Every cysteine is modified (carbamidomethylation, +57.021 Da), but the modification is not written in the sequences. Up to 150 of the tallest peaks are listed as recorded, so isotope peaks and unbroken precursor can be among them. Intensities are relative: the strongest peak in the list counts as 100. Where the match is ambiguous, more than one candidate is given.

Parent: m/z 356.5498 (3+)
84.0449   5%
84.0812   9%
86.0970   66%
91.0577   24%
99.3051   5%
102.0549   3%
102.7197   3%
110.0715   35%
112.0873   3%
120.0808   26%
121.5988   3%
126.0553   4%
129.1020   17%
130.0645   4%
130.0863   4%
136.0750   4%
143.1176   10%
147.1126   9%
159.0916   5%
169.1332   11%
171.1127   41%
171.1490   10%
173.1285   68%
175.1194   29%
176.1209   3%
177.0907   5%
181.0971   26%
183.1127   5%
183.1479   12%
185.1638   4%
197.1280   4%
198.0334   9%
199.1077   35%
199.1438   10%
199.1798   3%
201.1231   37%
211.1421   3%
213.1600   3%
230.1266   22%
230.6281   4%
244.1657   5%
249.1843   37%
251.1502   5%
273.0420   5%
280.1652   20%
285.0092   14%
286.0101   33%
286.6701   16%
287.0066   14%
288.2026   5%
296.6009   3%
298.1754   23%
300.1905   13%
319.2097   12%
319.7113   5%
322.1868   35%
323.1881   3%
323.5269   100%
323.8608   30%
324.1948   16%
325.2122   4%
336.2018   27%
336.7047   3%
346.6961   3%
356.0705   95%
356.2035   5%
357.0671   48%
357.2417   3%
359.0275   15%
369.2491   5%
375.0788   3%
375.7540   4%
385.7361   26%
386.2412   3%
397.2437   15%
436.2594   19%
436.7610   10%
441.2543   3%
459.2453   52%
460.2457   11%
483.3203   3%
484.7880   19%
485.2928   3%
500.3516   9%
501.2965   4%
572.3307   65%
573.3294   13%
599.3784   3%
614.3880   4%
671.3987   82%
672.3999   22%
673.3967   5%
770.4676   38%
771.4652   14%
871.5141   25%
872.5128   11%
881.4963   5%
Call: VPTVVLHFR
Certainty: near certain
Alternatives: none in contention
Matched intensity: 70%; Bonds covered: 8 of 8; Order not fixed by the main ion series: none
Matched peaks: 86.0970 immonium L/I, 110.0715 immonium H, 112.0873 immonium R-NH3, 120.0808 immonium F, 169.1332 a2, 171.1127 internal PT-CO, 171.1490 internal VV-CO, 173.1285 internal TV-CO, 175.1194 y1, 176.1209 y1+i, 181.0971 internal PT-H2O, 183.1127 internal TV-H2O, 185.1638 internal VL-CO, 197.1280 b2, 199.1077 internal PT, 199.1438 internal VV, 201.1231 internal TV, 213.1600 internal VL, 230.1266 y3²⁺, 230.6281 y3²⁺+i, 251.1502 internal LH, 280.1652 b3-H2O, 286.6701 y4²⁺, 298.1754 b3, 300.1905 internal TVV, 322.1868 y2, 323.1881 y2+i, 323.5269 y8³⁺, 323.8608 y8³⁺+i, 324.1948 y8³⁺+2i, 336.2018 y5²⁺, 336.7047 y5²⁺+i, 369.2491 a4, 385.7361 y6²⁺, 386.2412 y6²⁺+i, 397.2437 b4, 436.2594 y7²⁺, 436.7610 y7²⁺+i, 459.2453 y3, 460.2457 y3+i, 484.7880 y8²⁺, 485.2928 y8²⁺+i, 572.3307 y4, 573.3294 y4+i, 671.3987 y5, 672.3999 y5+i, 770.4676 y6, 771.4652 y6+i, 871.5141 y7, 872.5128 y7+i

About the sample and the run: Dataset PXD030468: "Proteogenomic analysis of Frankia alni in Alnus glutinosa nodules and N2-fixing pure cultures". Recorded for this sample: organism: Frankia alni; strain: ACN14a. The digesting enzyme was trypsin. The spectra were recorded on Q Exactive HF.